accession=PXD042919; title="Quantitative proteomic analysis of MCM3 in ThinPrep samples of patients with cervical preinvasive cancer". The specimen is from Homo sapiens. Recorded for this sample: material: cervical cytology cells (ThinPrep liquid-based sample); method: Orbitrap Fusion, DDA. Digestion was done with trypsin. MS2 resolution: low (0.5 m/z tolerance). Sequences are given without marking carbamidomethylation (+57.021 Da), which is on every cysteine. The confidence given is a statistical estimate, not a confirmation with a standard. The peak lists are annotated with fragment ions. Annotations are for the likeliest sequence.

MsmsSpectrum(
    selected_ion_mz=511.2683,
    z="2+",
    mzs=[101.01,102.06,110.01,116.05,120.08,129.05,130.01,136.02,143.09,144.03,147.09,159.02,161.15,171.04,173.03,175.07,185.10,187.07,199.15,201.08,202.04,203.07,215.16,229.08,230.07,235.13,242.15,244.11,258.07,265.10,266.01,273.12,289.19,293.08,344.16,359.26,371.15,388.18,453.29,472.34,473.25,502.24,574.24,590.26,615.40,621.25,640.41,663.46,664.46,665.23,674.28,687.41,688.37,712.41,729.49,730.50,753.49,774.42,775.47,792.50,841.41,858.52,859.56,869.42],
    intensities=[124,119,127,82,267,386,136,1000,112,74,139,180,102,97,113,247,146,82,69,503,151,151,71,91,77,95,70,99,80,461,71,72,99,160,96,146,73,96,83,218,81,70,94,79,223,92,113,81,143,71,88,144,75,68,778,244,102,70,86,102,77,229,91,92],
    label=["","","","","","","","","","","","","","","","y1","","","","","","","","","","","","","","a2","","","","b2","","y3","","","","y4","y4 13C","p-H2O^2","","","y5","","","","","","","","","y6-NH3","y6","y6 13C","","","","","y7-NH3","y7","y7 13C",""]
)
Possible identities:
* YENE[+14.0157]LALR (probable)
Modified residues: methylation on E4 | Precursor mass error: -1.9 ppm | Matched intensity: 31% | Bond coverage: 6 of 7 | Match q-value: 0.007 | Observed mass: 1020.522 Da